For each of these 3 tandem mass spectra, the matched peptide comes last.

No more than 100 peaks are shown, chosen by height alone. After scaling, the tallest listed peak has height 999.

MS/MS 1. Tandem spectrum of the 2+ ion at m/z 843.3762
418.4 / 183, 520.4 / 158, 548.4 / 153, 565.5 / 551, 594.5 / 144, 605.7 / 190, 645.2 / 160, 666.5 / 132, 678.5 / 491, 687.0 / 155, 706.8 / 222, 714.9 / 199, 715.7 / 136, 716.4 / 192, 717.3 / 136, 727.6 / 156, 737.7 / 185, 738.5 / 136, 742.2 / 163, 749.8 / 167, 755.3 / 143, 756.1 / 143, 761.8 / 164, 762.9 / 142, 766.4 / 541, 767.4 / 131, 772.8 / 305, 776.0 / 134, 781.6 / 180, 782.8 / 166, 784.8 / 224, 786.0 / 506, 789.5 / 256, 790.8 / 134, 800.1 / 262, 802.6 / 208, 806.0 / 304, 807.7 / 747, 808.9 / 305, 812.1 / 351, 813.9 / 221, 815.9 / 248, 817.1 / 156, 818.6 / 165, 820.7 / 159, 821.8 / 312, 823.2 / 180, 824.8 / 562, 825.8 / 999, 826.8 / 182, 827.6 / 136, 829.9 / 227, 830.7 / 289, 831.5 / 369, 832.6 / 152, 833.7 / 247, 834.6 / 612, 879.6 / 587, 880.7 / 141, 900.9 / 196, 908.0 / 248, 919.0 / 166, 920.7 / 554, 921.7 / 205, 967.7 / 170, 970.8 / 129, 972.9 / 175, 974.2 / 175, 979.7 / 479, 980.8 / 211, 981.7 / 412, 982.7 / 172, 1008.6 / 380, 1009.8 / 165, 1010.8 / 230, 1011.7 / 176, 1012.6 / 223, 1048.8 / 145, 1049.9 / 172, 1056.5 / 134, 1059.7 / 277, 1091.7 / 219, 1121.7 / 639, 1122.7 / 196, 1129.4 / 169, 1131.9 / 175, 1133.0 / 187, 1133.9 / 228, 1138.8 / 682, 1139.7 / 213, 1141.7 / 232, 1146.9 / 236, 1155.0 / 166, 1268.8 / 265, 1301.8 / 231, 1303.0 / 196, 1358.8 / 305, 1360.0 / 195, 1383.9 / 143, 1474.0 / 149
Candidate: DPDGYW[Dioxidation]IEIFDAGR
Estimated confidence: 0.90
PTMs: dioxidation on W6
Precursor mass error: +0.6 ppm
Ion assignments:
418.4 → y4
565.5 → y5
678.5 → y6
807.7 → y7
920.7 → y8
1138.8 → y9
1301.8 → y10
1358.8 → y11
1474.0 → y12
737.7 → y12++
786.0 → y13++
548.4 → b5
766.4 → b6
879.6 → b7
1008.6 → b8
1121.7 → b9
1268.8 → b10
1383.9 → b11
520.4 → a5
834.6 → precursor-H2O++
767.4 → b6 M+1
808.9 → y7 M+1
880.7 → b7 M+1
921.7 → y8 M+1
1009.8 → b8 M+1
1122.7 → b9 M+1
1139.7 → y9 M+1
1303.0 → y10 M+1
1360.0 → y11 M+1

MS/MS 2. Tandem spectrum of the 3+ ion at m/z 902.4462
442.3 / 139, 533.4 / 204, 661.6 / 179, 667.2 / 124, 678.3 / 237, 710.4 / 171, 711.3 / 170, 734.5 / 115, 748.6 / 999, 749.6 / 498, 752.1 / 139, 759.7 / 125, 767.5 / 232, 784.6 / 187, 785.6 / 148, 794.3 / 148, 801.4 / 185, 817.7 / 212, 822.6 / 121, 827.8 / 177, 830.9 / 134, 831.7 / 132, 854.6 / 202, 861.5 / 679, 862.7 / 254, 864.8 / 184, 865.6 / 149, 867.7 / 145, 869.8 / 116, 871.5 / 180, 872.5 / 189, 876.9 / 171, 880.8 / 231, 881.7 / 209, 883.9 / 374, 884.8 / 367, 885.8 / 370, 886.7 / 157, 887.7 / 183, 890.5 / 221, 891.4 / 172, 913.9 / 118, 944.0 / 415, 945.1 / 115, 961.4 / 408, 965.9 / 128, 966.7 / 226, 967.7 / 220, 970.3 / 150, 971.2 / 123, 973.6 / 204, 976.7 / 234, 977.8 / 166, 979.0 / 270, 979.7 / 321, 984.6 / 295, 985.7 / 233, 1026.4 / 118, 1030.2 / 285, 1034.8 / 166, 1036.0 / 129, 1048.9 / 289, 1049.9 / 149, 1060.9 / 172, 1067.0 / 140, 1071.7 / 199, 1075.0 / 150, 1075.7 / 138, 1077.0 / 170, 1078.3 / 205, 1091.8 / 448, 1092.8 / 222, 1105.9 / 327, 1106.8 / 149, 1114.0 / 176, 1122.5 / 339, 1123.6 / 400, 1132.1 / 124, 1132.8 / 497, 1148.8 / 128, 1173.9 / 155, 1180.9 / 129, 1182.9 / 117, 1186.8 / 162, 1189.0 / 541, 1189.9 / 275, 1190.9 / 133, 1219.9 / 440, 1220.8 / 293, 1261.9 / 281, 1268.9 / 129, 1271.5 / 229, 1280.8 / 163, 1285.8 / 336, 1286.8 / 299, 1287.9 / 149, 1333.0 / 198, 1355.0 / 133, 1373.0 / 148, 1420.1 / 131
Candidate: DNVLNDLSLSDVSLQDDISQADSIK with an M+1 precursor
Estimated confidence: 0.99
PTMs: none
Species: Selaginella moellendorffii
Ion assignments:
533.4 → y5
661.6 → y6
748.6 → y7
861.5 → y8
976.7 → y9
1091.8 → y10
1219.9 → y11
667.2 → y12++
710.4 → y13++
817.7 → y15++
961.4 → y18++
1132.1 → y21++
1189.0 → y22++
442.3 → b4
784.6 → b7
871.5 → b8
984.6 → b9
1071.7 → b10
1186.8 → b11
1285.8 → b12
1122.5 → b21++
767.5 → b7-NH3
966.7 → b9-H2O
749.6 → y7 M+1
977.8 → y9 M+1
985.7 → b9 M+1
1092.8 → y10 M+1
1220.8 → y11 M+1
1286.8 → b12 M+1

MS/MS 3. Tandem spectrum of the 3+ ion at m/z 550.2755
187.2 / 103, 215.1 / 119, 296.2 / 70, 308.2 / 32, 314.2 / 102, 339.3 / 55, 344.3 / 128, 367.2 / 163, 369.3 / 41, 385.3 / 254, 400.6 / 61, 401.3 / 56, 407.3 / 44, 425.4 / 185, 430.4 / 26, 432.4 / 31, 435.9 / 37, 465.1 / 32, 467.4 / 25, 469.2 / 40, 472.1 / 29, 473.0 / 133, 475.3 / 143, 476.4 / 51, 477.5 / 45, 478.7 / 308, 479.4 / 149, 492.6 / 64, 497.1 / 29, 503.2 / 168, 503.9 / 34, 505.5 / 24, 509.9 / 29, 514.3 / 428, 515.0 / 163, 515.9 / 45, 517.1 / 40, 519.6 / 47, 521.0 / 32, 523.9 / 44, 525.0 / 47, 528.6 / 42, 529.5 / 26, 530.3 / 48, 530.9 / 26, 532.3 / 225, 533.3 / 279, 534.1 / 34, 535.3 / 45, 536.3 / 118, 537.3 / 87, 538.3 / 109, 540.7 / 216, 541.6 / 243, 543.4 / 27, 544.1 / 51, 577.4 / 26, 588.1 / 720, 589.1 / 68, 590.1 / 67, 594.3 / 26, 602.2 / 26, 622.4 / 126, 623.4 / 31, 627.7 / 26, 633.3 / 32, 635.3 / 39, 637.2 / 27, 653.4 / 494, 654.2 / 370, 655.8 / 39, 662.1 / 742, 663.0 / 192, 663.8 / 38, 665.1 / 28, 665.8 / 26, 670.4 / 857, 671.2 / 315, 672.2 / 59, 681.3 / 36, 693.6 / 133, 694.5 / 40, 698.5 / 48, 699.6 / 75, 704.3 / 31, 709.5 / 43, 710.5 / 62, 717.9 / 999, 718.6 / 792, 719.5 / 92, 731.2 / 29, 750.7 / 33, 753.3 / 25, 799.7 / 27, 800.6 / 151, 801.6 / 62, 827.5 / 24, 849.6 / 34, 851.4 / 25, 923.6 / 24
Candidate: DVEMFARPNIN[Deamidated]SVR
Estimated confidence: 0.90
PTMs: deamidation on N11
Precursor mass error: +0.5 ppm
Species: Selaginella moellendorffii
Ion assignments:
800.6 → y7
478.7 → y8++
514.3 → y9++
588.1 → y10++
653.4 → y11++
717.9 → y12++
215.1 → b2
344.3 → b3
475.3 → b4
622.4 → b5
693.6 → b6
849.6 → b7
425.4 → b7++
187.2 → a2
623.4 → b5 M+1
694.5 → b6 M+1
801.6 → y7 M+1

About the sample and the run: The biological material was derived from Selaginella moellendorffii. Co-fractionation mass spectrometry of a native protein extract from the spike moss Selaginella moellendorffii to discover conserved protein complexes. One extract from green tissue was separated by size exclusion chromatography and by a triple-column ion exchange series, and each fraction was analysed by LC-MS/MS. Sample conditions: run type: fraction series; material: green tissue; extract: native protein extract, size exclusion chromatography; fraction: SEC fraction 30. Digestion protease: trypsin. Which instrument? Orbitrap Fusion Lumos. Low-resolution MS/MS; allow 0.5 m/z on fragment masses.